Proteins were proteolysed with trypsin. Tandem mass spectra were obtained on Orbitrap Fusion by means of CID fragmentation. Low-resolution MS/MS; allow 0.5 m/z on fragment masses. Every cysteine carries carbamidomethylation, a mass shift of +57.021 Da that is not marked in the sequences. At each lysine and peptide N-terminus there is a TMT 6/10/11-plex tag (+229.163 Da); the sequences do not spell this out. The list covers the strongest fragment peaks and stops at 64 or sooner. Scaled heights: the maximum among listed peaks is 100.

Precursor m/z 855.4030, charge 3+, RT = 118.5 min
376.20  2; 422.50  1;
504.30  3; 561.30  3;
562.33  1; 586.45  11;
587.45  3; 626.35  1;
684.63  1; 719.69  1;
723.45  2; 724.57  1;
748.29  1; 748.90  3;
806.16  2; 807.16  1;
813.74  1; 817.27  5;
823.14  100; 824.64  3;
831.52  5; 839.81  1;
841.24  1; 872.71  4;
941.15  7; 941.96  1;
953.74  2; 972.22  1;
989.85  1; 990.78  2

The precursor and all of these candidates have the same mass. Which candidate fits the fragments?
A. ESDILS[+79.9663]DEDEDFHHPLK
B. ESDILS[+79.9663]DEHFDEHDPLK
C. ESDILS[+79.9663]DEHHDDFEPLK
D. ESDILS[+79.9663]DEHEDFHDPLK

A, i.e. ESDILS[+79.9663]DEDEDFHHPLK. Matched b and y fragment ions: 9 for A, 6 for B, 6 for C and 6 for D.

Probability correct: 95%
Other possibilities: ES[+79.9663]DILSDEDEDFHHPLK 5%
Interpreted peaks, taking the likeliest candidate: 504.30 y6²⁺, 561.30 b3, 586.45 y3, 587.45 y3 M+1, 806.16 y11²⁺, 823.14 precursor-H3PO4³⁺, 872.71 b13-H3PO4²⁺, 941.15 b14-H3PO4²⁺